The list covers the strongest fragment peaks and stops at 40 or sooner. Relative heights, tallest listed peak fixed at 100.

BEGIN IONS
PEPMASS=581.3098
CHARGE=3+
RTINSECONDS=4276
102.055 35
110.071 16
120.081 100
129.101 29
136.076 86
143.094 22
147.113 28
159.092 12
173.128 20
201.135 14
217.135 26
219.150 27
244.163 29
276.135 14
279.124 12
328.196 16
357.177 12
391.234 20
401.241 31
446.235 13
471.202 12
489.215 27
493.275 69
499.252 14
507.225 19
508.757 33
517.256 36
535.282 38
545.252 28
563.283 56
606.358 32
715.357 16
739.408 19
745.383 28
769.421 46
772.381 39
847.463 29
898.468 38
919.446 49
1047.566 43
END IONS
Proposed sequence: FVAQIDAVEYIFQAK
Confidence: confident, 99%
Competing matches: none
Modified residues: none
Formula: C83H124N18O23
Precursor error: -0.6 ppm
Matched intensity: 45%
Backbone bonds with an ion: 7 of 14
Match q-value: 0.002
Order taken from the database: F1-Q4, I5-A7, F12-A14
Fragment ions: 102.055: immonium E | 120.081: immonium F | 129.101: y1-H2O | 136.076: immonium Y | 147.113: y1 | 219.150: a2 | 328.196: y3-H2O | 357.177: int. QID | 446.235: b4 | 493.275: y4 | 606.358: y5 | 745.383: b7 | 769.421: y6 | 898.468: y7

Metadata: The peptides result from digestion with trypsin.